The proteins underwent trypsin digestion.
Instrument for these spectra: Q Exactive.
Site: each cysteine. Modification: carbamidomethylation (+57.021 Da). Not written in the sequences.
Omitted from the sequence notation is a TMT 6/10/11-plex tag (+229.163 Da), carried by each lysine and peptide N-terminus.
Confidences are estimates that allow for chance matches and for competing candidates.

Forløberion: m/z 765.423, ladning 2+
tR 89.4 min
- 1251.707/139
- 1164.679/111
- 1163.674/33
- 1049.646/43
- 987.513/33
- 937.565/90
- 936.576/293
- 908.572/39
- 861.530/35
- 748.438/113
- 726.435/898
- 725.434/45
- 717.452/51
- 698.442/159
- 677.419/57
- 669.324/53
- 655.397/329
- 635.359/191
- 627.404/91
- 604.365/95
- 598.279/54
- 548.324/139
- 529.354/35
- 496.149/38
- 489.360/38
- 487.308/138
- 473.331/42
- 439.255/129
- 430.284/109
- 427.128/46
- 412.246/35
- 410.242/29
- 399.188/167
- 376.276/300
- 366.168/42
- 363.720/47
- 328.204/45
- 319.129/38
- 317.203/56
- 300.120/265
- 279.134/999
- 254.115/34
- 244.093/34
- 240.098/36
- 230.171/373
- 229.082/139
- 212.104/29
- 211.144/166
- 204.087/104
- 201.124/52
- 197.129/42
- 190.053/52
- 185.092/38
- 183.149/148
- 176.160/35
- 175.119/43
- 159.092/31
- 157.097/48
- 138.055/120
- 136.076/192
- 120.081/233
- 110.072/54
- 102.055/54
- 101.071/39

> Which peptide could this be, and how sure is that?
1) SLGPAAPIIDSPY [99%]

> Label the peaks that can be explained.
279.13 → y2
366.17 → y3
317.20 → b1
430.28 → b2
487.31 → b3
655.40 → b5
726.44 → b6
936.58 → b8
1049.65 → b9
1164.68 → b10
1251.71 → b11
627.40 → a5
698.44 → a6
908.57 → a8
157.10 → internal-SP-CO
183.15 → internal-PI-CO
185.09 → internal-SP
211.14 → internal-PI
300.12 → internal-DSP
439.26 → internal-PIID
136.08 → imm. Y
230.17 → cleaved tag